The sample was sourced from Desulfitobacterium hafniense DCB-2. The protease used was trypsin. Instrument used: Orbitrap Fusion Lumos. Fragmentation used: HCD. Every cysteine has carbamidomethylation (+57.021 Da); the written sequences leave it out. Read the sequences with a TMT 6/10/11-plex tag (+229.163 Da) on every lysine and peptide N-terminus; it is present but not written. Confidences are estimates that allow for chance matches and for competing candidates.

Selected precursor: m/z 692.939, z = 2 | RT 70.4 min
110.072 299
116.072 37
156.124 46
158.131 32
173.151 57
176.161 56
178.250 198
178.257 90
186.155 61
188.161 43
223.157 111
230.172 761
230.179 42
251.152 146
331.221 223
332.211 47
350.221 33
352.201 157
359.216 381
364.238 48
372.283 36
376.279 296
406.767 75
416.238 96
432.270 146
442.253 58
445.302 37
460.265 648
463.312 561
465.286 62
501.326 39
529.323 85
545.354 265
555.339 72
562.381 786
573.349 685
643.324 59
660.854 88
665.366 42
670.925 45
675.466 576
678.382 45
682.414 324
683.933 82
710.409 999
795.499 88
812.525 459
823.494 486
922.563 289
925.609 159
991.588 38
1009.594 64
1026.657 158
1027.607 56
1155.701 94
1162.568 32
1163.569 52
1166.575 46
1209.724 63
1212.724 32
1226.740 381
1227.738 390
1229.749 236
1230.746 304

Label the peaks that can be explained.
110.072 (imm H); 223.157 (internal-LH-CO); 230.172 (tag ion); 251.152 (internal-LH); 331.221 (a1); 350.221 (internal-HIV); 352.201 (internal-TLH); 359.216 (b1); 364.238 (internal-LHI); 376.279 (y1); 406.767 (y5^2); 432.270 (a2); 442.253 (b2-H2O); 445.302 (y2-H2O); 460.265 (b2); 463.312 (y2); 465.286 (internal-TLHI); 545.354 (a3); 555.339 (b3-H2O); 562.381 (y3); 573.349 (b3); 675.466 (y4); 682.414 (a4); 683.933 (prec-H2O^2); 710.409 (b4); 795.499 (y5-NH3); 812.525 (y5); 823.494 (b5); 922.563 (b6); 925.609 (y6); 991.588 (b7-H2O); 1009.594 (b7); 1026.657 (y7)

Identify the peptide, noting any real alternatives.
ETLHIVSK, 99%